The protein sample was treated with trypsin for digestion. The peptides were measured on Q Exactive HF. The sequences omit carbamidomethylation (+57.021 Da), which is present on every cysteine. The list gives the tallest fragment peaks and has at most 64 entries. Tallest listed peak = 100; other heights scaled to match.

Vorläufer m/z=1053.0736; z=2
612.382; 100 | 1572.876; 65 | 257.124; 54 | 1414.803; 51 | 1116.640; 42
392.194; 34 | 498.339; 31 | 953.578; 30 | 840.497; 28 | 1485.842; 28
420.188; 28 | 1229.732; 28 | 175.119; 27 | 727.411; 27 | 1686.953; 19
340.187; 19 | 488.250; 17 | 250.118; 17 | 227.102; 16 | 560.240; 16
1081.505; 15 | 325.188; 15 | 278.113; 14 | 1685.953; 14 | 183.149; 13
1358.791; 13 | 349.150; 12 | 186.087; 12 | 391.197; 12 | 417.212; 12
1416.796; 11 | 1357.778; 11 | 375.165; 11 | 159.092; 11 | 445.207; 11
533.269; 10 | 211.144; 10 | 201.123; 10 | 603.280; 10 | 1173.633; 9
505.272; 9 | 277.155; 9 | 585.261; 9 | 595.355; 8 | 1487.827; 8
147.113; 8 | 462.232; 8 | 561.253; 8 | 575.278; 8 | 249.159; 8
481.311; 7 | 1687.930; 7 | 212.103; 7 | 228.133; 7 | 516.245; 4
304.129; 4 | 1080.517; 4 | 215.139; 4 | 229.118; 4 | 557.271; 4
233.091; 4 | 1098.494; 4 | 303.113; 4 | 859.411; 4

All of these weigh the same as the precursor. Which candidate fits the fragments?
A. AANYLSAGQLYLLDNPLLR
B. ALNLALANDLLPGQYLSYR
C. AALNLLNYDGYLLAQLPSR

Selected: A, AANYLSAGQLYLLDNPLLR. Ion types: b and y; matched: 16 for A, 1 for B and 1 for C.

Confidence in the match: 99%
Labelled peaks:
* 175.119 = y1
* 183.149 = int(PL-CO)
* 186.087 = int(AN)
* 201.123 = int(LS)
* 211.144 = int(PL)
* 212.103 = int(NP)
* 229.118 = int(LD)
* 249.159 = int(YL-CO)
* 250.118 = int(NY-CO)
* 257.124 = b3
* 277.155 = int(YL)
* 278.113 = int(NY)
* 325.188 = int(NPL)
* 349.150 = int(ANY)
* 391.197 = int(NYL)
* 392.194 = a4
* 420.188 = b4
* 462.232 = int(ANYL)
* 481.311 = y4-NH3
* 498.339 = y4
* 516.245 = b5-NH3
* 533.269 = b5
* 595.355 = y5-NH3
* 603.280 = b6-NH3
* 612.382 = y5
* 727.411 = y6
* 840.497 = y7
* 953.578 = y8
* 1116.640 = y9
* 1229.732 = y10
* 1357.778 = y11
* 1358.791 = y11 M+1
* 1414.803 = y12
* 1485.842 = y13
* 1572.876 = y14
* 1685.953 = y15
* 1686.953 = y15 M+1